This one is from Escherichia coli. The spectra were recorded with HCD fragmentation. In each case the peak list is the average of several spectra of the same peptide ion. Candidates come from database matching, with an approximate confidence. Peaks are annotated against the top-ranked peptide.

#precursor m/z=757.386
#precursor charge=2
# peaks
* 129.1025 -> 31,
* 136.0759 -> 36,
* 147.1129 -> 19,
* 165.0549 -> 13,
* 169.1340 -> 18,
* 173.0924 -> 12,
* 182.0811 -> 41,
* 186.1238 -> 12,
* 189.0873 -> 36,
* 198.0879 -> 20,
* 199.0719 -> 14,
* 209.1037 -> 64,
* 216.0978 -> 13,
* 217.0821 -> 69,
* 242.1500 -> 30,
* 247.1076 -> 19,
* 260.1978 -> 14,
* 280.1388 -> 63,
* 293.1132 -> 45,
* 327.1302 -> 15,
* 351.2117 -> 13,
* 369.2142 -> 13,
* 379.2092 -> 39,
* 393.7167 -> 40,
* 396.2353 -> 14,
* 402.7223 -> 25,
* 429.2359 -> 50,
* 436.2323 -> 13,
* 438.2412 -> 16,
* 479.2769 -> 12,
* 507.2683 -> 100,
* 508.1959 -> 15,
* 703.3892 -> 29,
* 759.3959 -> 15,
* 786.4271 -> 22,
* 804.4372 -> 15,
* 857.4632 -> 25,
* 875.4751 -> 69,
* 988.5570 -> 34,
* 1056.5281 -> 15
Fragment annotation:
136.0759 → imm Y
173.0924 → TA internal
182.0811 → y1
189.0873 → SE-28 internal
198.0879 → QS-18 internal
199.0719 → SE-18 internal
209.1037 → b2
216.0978 → QS internal
217.0821 → SE internal
242.1500 → LQ internal
280.1388 → b3
293.1132 → y2-18
351.2117 → a4
369.2142 → PVTA internal
379.2092 → b4
393.7167 → b8-18^2
402.7223 → b8^2
429.2359 → b9-18^2
436.2323 → HAVQ internal
438.2412 → b9^2
479.2769 → a5
507.2683 → b5
703.3892 → b7
786.4271 → b8-18
804.4372 → b8
857.4632 → b9-18
875.4751 → b9
988.5570 → b10
Putative IDs:
#1 AHAVQPVTALQSEY, probability 99%
Calculated monoisotopic mass: 1512.7573 Da | Bond coverage: 9 of 13